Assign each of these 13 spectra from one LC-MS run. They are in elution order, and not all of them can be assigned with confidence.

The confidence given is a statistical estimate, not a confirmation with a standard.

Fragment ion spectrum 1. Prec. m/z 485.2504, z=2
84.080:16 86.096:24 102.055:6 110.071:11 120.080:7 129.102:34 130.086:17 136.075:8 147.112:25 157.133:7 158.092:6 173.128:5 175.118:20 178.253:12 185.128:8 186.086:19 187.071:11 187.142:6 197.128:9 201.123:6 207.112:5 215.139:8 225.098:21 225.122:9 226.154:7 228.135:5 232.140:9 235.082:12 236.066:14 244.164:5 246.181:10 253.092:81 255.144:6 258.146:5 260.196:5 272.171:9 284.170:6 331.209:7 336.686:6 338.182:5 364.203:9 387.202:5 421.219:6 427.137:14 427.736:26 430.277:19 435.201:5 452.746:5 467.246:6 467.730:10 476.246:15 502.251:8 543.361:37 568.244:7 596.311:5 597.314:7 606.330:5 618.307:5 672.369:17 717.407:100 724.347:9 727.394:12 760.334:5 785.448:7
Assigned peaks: 86.096 is L/I immonium | 110.071 is H immonium | 158.092 is y1-NH3 | 175.118 is y1 | 225.098 is a2 | 232.140 is y2 | 235.082 is b2-H2O | 253.092 is b2 | 331.209 is y3 | 427.137 is b3 | 427.736 is y7²⁺ | 430.277 is y4 | 476.246 is precursor-H2O²⁺ | 543.361 is y5 | 717.407 is y6
Likeliest peptide: DHC[+71.0371]IVVGR
P(correct): 90%
Observed mass: 968.486 Da

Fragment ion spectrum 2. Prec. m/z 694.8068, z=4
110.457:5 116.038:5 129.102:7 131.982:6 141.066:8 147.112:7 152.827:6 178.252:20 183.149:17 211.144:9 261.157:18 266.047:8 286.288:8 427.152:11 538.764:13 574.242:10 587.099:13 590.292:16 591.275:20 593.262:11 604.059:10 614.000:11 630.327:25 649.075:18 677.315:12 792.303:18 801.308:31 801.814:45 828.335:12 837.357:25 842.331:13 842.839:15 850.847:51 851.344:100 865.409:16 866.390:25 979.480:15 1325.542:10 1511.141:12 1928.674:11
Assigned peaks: 129.102 is y1-H2O | 147.112 is y1 | 261.157 is y2 | 427.152 is b4 | 590.292 is y6 | 801.814 is b14²⁺ | 842.331 is b15-H2O²⁺ | 842.839 is b15-NH3²⁺ | 851.344 is b15²⁺ | 865.409 is y9
Likeliest peptide: HSDSYSDNETNHTNVPISSTGGTNNK
P(correct): 90%
Molecular formula: C111H170N36O48
Theoretical neutral mass: 2775.1968 Da
Precursor mass error: +0.5 ppm
Share of listed intensity explained: 36%
Cleavages seen: 7 of 25
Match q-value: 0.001
Observed mass: 2775.198 Da
Order not shown by the fragments: H1-S4, Y5-N14, P16-I17, S18-T20, G21-N24

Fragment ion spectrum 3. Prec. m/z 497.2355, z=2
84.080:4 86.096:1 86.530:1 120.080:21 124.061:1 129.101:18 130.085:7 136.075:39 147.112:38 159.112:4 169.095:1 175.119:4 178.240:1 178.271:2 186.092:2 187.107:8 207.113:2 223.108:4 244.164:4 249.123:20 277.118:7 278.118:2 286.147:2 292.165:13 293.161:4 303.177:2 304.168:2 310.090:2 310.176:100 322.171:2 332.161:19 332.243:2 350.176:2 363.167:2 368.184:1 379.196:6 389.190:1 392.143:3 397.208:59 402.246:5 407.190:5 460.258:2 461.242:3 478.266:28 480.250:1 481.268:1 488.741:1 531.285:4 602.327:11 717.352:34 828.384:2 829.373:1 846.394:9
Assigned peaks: 120.080 is F immonium | 175.119 is y1 | 249.123 is a2 | 277.118 is b2 | 286.147 is y2-NH3 | 303.177 is y2 | 350.176 is y6-H2O²⁺ | 392.143 is b3 | 402.246 is y3 | 531.285 is y4 | 602.327 is y5 | 717.352 is y6 | 828.384 is y7-H2O | 829.373 is y7-NH3 | 846.394 is y7
Likeliest peptide: FEDAEVQR
P(correct): 99%
Molecular formula: C42H64N12O16
Theoretical neutral mass: 992.4563 Da
Precursor mass error: +0.1 ppm
Share of listed intensity explained: 24%
Cleavages seen: 7 of 7
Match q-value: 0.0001
Observed mass: 992.456 Da
Order not shown by the fragments: none

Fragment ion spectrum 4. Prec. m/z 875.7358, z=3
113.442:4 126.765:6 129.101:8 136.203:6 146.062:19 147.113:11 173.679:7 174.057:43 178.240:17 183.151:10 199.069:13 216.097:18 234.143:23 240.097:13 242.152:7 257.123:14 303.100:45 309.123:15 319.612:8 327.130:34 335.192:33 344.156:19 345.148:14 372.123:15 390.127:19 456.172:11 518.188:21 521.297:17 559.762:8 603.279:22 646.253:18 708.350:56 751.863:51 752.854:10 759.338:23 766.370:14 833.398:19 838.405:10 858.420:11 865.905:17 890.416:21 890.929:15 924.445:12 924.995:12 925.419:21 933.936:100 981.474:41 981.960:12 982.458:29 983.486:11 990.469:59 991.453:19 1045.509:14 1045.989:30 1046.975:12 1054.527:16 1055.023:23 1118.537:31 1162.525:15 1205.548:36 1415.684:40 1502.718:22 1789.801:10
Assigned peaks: 129.101 is y1-H2O | 146.062 is a1 | 147.113 is y1 | 174.057 is b1 | 216.097 is int SQ | 234.143 is y2 | 257.123 is int QQ | 303.100 is b2 | 335.192 is y3 | 344.156 is int SQQ | 372.123 is b3-H2O | 390.127 is b3 | 518.188 is b4 | 521.297 is y5 | 559.762 is y11²⁺ | 603.279 is y12²⁺ | 646.253 is b5 | 708.350 is y14²⁺ | 751.863 is y15²⁺ | 759.338 is b6 | 766.370 is y7 | 833.398 is y16²⁺ | 890.416 is y17²⁺ | 924.445 is y9 | 925.419 is y18-NH3²⁺ | 933.936 is y18²⁺ | 981.474 is y10 | 981.960 is y19-NH3²⁺ | 990.469 is y19²⁺ | 1045.509 is y20-H2O²⁺ | 1045.989 is y20-NH3²⁺ | 1118.537 is y11 | 1205.548 is y12 | 1415.684 is y14 | 1502.718 is y15
Likeliest peptide: [+42.0106]-MESQQLSNYSPISHGSAC[+71.0371]ASVTSK
P(correct): 90%
Observed mass: 2624.186 Da

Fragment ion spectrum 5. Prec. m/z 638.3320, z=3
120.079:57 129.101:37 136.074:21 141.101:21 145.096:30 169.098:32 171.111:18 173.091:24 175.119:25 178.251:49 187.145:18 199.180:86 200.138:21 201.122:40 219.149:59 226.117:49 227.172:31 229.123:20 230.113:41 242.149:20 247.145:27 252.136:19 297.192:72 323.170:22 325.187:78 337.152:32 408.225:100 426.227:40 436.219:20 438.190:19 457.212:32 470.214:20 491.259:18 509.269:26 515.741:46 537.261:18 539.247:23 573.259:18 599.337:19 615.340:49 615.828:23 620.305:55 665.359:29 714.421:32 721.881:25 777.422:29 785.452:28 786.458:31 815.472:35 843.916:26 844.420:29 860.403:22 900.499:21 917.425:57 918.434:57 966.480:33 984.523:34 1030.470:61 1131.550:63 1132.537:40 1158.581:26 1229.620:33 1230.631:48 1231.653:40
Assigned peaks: 199.180 is a2 | 227.172 is b2 | 573.259 is y4 | 615.828 is y11²⁺ | 665.359 is b6-H2O | 843.916 is y15²⁺ | 844.420 is y15²⁺ isotope | 860.403 is y7 | 917.425 is y8 | 918.434 is y8 isotope | 1131.550 is y10 | 1230.631 is y11
Likeliest peptide: IINDNLVTIGSSLDHC[+71.0371]K
P(correct): 90%
Observed mass: 1911.974 Da

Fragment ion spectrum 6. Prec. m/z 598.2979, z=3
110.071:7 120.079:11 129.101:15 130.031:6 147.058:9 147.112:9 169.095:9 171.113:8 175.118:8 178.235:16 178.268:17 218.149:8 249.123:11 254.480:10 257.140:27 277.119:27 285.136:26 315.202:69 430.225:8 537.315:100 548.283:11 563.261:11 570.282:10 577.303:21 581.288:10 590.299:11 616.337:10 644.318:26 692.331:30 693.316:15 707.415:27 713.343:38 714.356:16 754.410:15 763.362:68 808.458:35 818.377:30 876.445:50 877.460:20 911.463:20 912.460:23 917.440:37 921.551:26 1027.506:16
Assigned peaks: 120.079 is F immonium | 129.101 is y1-H2O | 147.112 is y1 | 218.149 is y2 | 315.202 is y3 | 430.225 is y4 | 577.303 is y5 | 644.318 is b6 | 692.331 is y6 | 763.362 is y7 | 818.377 is b7 | 876.445 is y8 | 917.440 is b8
Likeliest peptide: KATVDEC[+71.0371]VLADFDPAK
P(correct): 90%
Observed mass: 1791.872 Da

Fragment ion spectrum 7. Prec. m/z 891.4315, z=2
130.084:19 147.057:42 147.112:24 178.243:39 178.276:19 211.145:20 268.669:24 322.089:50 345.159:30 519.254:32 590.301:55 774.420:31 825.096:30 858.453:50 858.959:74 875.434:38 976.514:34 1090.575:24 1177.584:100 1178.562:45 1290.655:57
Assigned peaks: 130.084 is y1-NH3 | 147.112 is y1 | 322.089 is int C[+71.0371]M[+15.9949] | 345.159 is b3 | 519.254 is y4 | 590.301 is y5 | 774.420 is y7 | 976.514 is y9 | 1177.584 is y11 | 1290.655 is y12
Likeliest peptide: AVC[+71.0371]M[+15.9949]LSNTTAIADAWK
P(correct): 90%
Observed mass: 1780.848 Da

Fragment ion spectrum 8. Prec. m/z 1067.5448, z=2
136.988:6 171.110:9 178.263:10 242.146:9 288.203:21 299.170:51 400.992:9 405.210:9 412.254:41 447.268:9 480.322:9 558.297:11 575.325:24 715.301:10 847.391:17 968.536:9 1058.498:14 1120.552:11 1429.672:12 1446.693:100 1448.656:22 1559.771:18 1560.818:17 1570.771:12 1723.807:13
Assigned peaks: 171.110 is b2 | 299.170 is b3 | 405.210 is int QIY | 412.254 is b4 | 558.297 is b5-NH3 | 575.325 is b5 | 1120.552 is y9 | 1429.672 is y12-NH3 | 1446.693 is y12 | 1559.771 is y13
Likeliest peptide: GIQIYIPTQC[+71.0371]VNQSELEK
P(correct): 90%
Observed mass: 2133.075 Da

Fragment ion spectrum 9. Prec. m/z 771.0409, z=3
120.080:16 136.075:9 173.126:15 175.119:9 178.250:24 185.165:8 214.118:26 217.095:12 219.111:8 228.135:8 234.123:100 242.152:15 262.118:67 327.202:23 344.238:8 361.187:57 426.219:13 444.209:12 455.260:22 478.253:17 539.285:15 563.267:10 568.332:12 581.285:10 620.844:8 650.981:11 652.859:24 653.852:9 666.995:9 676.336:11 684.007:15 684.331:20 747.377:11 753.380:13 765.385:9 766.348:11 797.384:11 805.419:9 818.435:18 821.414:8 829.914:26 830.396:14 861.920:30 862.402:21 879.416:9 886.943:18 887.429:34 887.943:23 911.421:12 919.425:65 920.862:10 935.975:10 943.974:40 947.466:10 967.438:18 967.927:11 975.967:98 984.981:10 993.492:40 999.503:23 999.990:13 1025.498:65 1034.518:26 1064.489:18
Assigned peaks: 120.080 is F immonium | 175.119 is y1 | 234.123 is a2 | 262.118 is b2 | 361.187 is b3 | 478.253 is y3 | 650.981 is y15³⁺ | 652.859 is y10²⁺ | 684.007 is y16³⁺ | 765.385 is y12-CH4SO²⁺ | 797.384 is y12²⁺ | 829.914 is y13-CH4SO²⁺ | 861.920 is y13²⁺ | 887.429 is y14-CH4SO²⁺ | 919.425 is y14²⁺ | 975.967 is y15²⁺ | 1025.498 is y16²⁺
Likeliest peptide: NFVIDEC[+71.0371]DKVLEELDM[+15.9949]RR
P(correct): 90%
Observed mass: 2310.101 Da

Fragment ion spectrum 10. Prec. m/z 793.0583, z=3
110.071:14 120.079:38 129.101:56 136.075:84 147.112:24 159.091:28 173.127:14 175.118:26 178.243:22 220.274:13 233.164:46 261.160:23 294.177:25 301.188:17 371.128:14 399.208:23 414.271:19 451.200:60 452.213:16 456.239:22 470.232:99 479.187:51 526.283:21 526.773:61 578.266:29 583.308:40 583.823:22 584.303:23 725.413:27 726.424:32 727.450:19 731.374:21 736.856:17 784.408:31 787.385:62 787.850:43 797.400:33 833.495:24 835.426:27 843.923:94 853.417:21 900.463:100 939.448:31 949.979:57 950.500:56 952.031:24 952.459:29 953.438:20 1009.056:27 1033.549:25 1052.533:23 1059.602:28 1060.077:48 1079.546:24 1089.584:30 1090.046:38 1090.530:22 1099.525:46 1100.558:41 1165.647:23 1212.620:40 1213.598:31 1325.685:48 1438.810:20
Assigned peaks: 110.071 is H immonium | 120.079 is F immonium | 136.075 is Y immonium | 175.118 is y1 | 399.208 is y6²⁺ | 451.200 is a4 | 479.187 is b4 | 578.266 is b5 | 736.856 is y13²⁺ | 787.385 is y14²⁺ | 797.400 is y6 | 835.426 is y15-NH3²⁺ | 843.923 is y15²⁺ | 900.463 is y16²⁺ | 949.979 is y17²⁺ | 1213.598 is y10
Likeliest peptide: [Gln->pyro-Glu]-QFGYVILTTSAGIMDHEEARR
P(correct): 90%
Molecular formula: C104H161N29O33S
Theoretical neutral mass: 2376.1532 Da
Precursor mass error: -0.1 ppm
Share of listed intensity explained: 34%
Cleavages seen: 8 of 20
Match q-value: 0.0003
Observed mass: 2376.153 Da
Order not shown by the fragments: Q1-Y4, T9-A11, G12-D15, H16-R20

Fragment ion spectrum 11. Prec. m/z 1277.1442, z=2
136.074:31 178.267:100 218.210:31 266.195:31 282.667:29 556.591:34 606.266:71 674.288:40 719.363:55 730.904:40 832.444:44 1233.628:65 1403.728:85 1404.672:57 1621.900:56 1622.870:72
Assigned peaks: 606.266 is y5 | 674.288 is b6-NH3 | 719.363 is y6 | 832.444 is y7 | 1233.628 is y11 | 1403.728 is y13
Likeliest peptide: LSNDNFLQFAGLSSQVLIDENTK
P(correct): 60%
Observed mass: 2552.274 Da

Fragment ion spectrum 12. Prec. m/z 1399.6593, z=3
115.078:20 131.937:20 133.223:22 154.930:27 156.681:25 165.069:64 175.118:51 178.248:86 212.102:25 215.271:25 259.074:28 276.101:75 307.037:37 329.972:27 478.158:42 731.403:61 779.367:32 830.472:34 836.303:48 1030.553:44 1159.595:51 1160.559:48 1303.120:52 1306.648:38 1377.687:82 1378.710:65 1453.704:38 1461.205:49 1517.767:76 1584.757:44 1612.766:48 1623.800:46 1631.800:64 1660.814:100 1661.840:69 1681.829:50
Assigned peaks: 175.118 is y1 | 212.102 is b2-CH4SO | 259.074 is b2-NH3 | 276.101 is b2 | 478.158 is b4 | 731.403 is y6 | 830.472 is y7 | 836.303 is b7 | 1030.553 is y9 | 1159.595 is y10 | 1160.559 is y21²⁺ | 1303.120 is y24²⁺ | 1306.648 is y11 | 1377.687 is y12 | 1631.800 is y30²⁺ | 1660.814 is y15
Likeliest peptide: M[Oxidation]QSDTQEVNDITTLATLHYNGSTPADAFEAEVTNILDR
P(correct): 90%
Molecular formula: C177H278N48O68S
Theoretical neutral mass: 4195.9492 Da
Precursor mass error: +1.6 ppm
Share of listed intensity explained: 49%
Cleavages seen: 14 of 37
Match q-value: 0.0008
Observed mass: 4195.956 Da
Order not shown by the fragments: M1-Q2, S3-D4, T5-E7, N9-L14, A15-L17, H18-T23, P24-D26, A30-E31, T33-D37

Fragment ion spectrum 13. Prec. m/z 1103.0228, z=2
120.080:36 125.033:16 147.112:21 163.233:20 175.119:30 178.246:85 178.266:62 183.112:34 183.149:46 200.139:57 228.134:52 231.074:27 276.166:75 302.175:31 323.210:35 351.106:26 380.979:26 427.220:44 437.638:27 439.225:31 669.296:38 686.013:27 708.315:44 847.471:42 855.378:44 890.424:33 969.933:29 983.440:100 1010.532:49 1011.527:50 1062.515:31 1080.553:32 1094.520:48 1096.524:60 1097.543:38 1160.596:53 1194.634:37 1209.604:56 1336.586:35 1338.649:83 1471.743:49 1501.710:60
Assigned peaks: 120.080 is F immonium | 175.119 is y1 | 200.139 is a2 | 228.134 is b2 | 276.166 is y2 | 323.210 is b3-H2O | 708.315 is y5 | 855.378 is y6 | 983.440 is y7 | 1096.524 is y8 | 1209.604 is y9 | 1338.649 is y10 | 1501.710 is y11
Likeliest peptide: QVLDM[Oxidation]TYELIQFMWDTR
P(correct): 99%
Molecular formula: C99H149N23O30S2
Theoretical neutral mass: 2204.0282 Da
Precursor mass error: +1.3 ppm
Share of listed intensity explained: 40%
Cleavages seen: 10 of 16
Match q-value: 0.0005
Observed mass: 2204.031 Da
Order not shown by the fragments: Q1-V2, L3-T6, M13-D15

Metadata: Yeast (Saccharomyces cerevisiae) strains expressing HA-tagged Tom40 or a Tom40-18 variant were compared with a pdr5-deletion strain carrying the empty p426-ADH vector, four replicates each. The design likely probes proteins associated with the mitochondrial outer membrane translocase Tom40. Sample conditions: organism: Saccharomyces cerevisiae. Protein cleavage by trypsin. The technique used to fragment the peptides was HCD.